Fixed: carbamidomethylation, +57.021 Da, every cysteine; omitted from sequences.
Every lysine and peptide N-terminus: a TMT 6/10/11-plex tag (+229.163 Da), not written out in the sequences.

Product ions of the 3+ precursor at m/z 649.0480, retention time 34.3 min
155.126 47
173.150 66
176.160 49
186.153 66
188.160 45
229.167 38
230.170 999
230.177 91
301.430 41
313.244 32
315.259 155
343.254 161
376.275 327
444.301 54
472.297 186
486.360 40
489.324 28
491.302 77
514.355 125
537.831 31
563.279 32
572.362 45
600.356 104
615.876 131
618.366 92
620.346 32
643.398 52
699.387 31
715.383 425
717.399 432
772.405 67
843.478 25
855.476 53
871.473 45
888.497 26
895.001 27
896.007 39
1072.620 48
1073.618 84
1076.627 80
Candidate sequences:
#1 IEQDGVKPEDK, probability 99%
Modifications: only the fixed ones | Calculated monoisotopic mass: 1944.1136 Da | Error: +4.4 ppm | Matched intensity: 76% | Protein match: Neuromodulin (Gap43, P06837) | Neutral mass: 1944.122 Da | Residues the ladder does not order: none
Marked peaks:
155.126 47 ?
173.150 66 ?
176.160 49 ?
186.153 66 ?
188.160 45 ?
229.167 38 ?
230.170 999 cleaved tag
230.177 91 ?
301.430 41 ?
313.244 32 ?
315.259 155 a1
343.254 161 b1
376.275 327 y1
444.301 54 a2
472.297 186 b2
486.360 40 ?
489.324 28 ?
491.302 77 y2
514.355 125 GVK internal
537.831 31 y5²⁺
563.279 32 ?
572.362 45 a3
600.356 104 b3
615.876 131 y7²⁺
618.366 92 ?
620.346 32 y3
643.398 52 ?
699.387 31 y4-H2O
715.383 425 b4
717.399 432 y4
772.405 67 b5
843.478 25 a6
855.476 53 ?
871.473 45 b6
888.497 26 ?
895.001 27 ?
896.007 39 ?
1072.620 48 ?
1073.618 84 ?
1076.627 80 ?

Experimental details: Source organism: Mus musculus. Sample details: run type: fraction series; material: hippocampus; time: 12 months of age; extract: RIPA-insoluble fraction (8 M urea, 2% SDS); tmt mix: wild type and N40K transgenic; fraction: 33. Cleavage enzyme: trypsin. The instrument in this experiment was Q Exactive HF; ions were fragmented by HCD.